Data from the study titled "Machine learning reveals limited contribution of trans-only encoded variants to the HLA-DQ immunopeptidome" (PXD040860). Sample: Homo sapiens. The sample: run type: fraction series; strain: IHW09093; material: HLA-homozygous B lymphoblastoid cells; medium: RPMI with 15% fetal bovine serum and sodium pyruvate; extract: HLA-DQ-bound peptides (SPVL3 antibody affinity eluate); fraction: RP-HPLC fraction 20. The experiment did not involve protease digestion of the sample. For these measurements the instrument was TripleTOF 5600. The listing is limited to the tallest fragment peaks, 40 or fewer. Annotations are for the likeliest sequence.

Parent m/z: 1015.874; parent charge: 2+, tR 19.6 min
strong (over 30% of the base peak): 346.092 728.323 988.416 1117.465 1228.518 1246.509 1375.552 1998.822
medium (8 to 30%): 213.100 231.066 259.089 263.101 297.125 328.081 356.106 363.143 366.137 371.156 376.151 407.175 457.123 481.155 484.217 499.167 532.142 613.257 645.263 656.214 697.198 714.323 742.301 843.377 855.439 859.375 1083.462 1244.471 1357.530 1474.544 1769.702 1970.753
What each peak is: 656.21 y5; 376.15 b3 +YPD; 728.32 b7; 859.38 b8 +M; 988.42 b9 +E; 1117.47 b10 +E; 1246.51 b11 +E; 1375.55 b12 +E; 1357.53 b12-H2O; 346.09 DDD internal; 645.26 PGTMEE internal
Best hit: YPDPPGTMEEEEEDDDY
Probability correct: 90%
Modifications: none
Calculated monoisotopic mass: 2029.7259 Da
Intensity explained: 38%
Cleavages seen: 7 of 16
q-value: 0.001
Protein: C-type lectin domain family 17, member A (CLEC17A, Q6ZS10)
Protein's organism: Homo sapiens